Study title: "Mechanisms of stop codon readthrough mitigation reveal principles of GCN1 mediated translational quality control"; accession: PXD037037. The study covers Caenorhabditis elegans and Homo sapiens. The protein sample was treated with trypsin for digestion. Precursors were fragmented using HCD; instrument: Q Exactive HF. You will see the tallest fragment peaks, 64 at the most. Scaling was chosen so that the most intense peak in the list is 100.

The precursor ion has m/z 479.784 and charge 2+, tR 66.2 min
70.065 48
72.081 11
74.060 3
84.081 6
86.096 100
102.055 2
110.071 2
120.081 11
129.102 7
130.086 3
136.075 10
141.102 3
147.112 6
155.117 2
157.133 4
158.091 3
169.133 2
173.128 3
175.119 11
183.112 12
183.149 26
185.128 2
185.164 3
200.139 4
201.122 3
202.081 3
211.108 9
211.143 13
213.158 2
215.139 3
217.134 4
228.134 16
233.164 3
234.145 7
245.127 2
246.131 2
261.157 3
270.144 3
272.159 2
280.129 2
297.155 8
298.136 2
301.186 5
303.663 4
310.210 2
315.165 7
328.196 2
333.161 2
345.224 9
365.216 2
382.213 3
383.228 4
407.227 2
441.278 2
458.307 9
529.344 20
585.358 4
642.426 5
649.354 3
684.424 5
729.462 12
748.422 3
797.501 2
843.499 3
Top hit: PLVLEM[+15.9949]LK
ID confidence: 0.30
Neutral mass: 957.553 Da
Peak identities:
* 147.11 = y1
* 407.23 = y3
* 649.35 = y5
* 748.42 = y6
* 211.14 = b2
* 310.21 = b3
* 129.10 = y1-H2O
* 130.09 = y1-NH3
* 585.36 = y5-CH4SO
* 684.42 = y6-CH4SO
* 843.50 = y7-H2O
* 183.15 = a2
* 185.16 = internal LV-CO
* 213.16 = internal LV
* 70.07 = immonium P
* 72.08 = immonium V
* 84.08 = immonium K-NH3
* 86.10 = immonium L/I
* 102.06 = immonium E